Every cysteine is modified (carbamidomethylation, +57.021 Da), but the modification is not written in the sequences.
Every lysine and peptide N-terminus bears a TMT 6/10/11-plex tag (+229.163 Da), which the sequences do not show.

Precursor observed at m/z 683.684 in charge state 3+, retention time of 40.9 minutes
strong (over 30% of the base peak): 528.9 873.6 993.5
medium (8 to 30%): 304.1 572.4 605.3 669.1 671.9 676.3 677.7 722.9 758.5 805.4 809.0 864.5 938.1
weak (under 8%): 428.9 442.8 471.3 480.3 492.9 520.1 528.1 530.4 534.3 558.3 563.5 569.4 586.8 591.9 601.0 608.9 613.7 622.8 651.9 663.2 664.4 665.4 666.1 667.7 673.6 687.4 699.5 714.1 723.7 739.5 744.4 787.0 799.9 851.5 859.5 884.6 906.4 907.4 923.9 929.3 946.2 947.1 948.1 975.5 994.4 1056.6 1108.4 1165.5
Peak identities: y2 304.1 | b6 2+ 442.8 | b8 2+ 528.9 | y4 534.3 | b3-NH3 569.4 | b9 2+ 572.4 | y5 605.3 | b10 2+ 622.8 | y6 676.3 | prec-H2O 3+ 677.7 | b11 2+ 687.4 | b4 699.5 | b12 2+ 722.9 | b5-NH3 739.5 | b13 2+ 758.5 | y7 805.4 | b14 2+ 809.0 | b15-H2O 2+ 864.5 | b15 2+ 873.6 | b6 884.6 | y8 906.4 | y8 13C 907.4 | b16 2+ 938.1 | y9-H2O 975.5 | y9 993.5 | y9 13C 994.4 | b8 1056.6 | y10 1108.4 | y11 1165.5
Putative peptide: RLSLGQGDSTEAATEER (almost certain)
Modified residues: only the fixed ones | Elemental formula: C80[13C]4H142N25[15N]O33 | Calculated mass: 2048.0337 Da | Bonds covered: 12 of 16 | Protein's organism: Homo sapiens | Observed mass: 2048.030 Da | Order taken from the database: R1-L4, G5-Q6

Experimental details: The sample material stems from Homo sapiens. Experimental condition: fraction: 17. The protease here was trypsin. Tandem mass spectra were obtained on Orbitrap Fusion Lumos by means of CID fragmentation. The fragment scans are low resolution (about ±0.5 m/z).